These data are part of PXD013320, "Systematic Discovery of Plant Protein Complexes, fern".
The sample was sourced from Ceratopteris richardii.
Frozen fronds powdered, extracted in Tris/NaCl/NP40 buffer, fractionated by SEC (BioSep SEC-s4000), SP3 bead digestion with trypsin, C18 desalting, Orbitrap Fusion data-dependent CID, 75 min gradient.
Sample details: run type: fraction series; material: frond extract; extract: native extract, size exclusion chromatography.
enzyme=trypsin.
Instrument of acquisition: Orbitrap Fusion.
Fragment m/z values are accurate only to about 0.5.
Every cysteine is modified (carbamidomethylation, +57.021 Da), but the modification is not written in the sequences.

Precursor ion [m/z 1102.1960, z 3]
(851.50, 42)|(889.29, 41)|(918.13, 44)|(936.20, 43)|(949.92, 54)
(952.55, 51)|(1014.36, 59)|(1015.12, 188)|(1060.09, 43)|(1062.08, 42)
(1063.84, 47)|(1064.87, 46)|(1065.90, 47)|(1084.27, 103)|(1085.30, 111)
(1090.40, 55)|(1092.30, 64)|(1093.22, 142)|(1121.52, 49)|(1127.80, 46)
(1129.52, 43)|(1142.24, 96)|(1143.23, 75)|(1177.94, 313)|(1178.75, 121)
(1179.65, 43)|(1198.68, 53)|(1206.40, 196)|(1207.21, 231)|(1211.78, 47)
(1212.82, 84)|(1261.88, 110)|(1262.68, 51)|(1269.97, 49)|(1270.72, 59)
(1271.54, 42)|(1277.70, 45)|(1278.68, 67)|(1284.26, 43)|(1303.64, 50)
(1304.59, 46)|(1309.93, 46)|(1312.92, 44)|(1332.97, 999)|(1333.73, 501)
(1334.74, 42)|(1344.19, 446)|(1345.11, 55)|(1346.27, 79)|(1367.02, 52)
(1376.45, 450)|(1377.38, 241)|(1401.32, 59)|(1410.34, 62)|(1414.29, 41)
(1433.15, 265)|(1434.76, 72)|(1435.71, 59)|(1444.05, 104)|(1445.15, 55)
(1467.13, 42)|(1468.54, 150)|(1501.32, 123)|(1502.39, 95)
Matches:
1) GFVDSLFQGAVGVGTQHAVMSSYDYISQGQR [0.99]
PTMs: none
Chemical formula: C145H218N40O47S
Theoretical neutral mass: 3303.5619 Da
Explained intensity: 15%
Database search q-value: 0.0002
Measured neutral mass: 3303.566 Da
Peak labels: {"y(22)++": 1177.94, "y(23)++": 1206.40, "y(28)++": 1501.32, "y(27)++": 1444.05, "y(21)++": 1142.24, "y(11)": 1303.64, "b(11)": 1121.52, "y(11) iso1": 1304.59, "b(13)": 1277.70, "y(9)": 1129.52, "y(7)": 851.50}